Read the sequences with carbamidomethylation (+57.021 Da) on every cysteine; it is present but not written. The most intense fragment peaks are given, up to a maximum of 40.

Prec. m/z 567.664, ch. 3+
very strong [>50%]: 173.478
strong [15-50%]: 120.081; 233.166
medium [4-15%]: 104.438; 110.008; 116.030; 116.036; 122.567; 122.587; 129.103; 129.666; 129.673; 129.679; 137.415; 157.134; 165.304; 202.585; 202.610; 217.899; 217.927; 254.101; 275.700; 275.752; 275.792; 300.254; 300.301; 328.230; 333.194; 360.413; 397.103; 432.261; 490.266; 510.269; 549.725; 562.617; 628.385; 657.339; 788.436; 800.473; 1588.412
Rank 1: FIGGATAGILATPVVWK 0.90
Mods: none | Elemental formula: C82H129N19O20 | Monoisotopic mass: 1699.9661 Da | Intensity explained: 26% | Cleavages seen: 5 of 16 | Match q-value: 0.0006 | From protein: Menaquinone reductase, molybdopterin-binding-like subunit (qrcB, Q72E84) | Residues: 11-27
Marked peaks: 120.081 (immonium F), 129.103 (y1-H2O), 233.166 (a2), 333.194 (y2), 432.261 (y3), 628.385 (y5), 657.339 (b8-H2O), 788.436 (b9), 800.473 (y7)

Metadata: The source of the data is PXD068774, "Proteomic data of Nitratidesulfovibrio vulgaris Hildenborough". Sample origin: Nitratidesulfovibrio vulgaris str. Hildenborough. The study examines how the sulfonamide antibiotic sulfamethoxazole (SMX) affects the physiology and proteome of the sulfate-reducing bacterium Nitratidesulfovibrio vulgaris Hildenborough, which transforms SMX anaerobically. Triplicate cultures grown on hydrogen plus acetate with sulfate, with or without 100 µM SMX, and SMX cultures grown with lactate and sulfate were harvested in stationary phase for label-free shotgun proteomics. Protease used: trypsin. Setup: Orbitrap Fusion, HCD.